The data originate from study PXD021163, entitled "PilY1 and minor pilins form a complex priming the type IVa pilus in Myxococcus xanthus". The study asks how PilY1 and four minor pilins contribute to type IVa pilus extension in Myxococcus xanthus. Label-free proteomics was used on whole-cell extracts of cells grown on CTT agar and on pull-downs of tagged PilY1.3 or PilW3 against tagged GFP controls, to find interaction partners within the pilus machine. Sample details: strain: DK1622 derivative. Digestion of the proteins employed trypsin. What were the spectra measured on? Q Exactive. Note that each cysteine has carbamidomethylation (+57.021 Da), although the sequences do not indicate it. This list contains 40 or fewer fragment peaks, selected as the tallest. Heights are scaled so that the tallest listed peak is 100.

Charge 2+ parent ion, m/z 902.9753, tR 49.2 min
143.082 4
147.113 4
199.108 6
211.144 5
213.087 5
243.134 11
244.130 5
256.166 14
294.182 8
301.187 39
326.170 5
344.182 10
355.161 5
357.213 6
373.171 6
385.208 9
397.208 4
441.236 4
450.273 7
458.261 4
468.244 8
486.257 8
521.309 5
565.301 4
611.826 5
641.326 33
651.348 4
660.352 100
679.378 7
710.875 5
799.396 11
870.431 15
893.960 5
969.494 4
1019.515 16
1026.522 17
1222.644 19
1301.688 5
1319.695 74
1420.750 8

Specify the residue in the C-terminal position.
Lysine (K).

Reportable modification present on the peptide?
No, nothing to report.

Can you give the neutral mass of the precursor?
With 1.00728 as the proton mass, (m/z − 1.00728) × 2 = 1803.936 Da.

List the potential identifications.
AALETPPVGVAGTPGGEPGK [confident, 99%]

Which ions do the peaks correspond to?
143.082: b2; 147.113: y1; 199.108: internal TP; 243.134: internal LE; 256.166: b3; 294.182: internal PPV; 301.187: y3; 326.170: internal LET-H2O; 344.182: internal LET; 357.213: a4; 385.208: b4; 441.236: internal LETP; 450.273: internal PPVGV; 458.261: a5; 468.244: b5-H2O; 486.257: b5; 521.309: internal PPVGVA; 565.301: b6-H2O; 611.826: y14++; 641.326: y7; 651.348: y15-H2O++; 660.352: y15++; 710.875: y16++; 799.396: y9; 870.431: y10; 969.494: y11; 1026.522: y12; 1222.644: y14; 1301.688: y15-H2O; 1319.695: y15; 1420.750: y16

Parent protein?
Lon protease 2 (lon2, P36774), residues 792 to 811 (not unique: other genes encoding it, 1).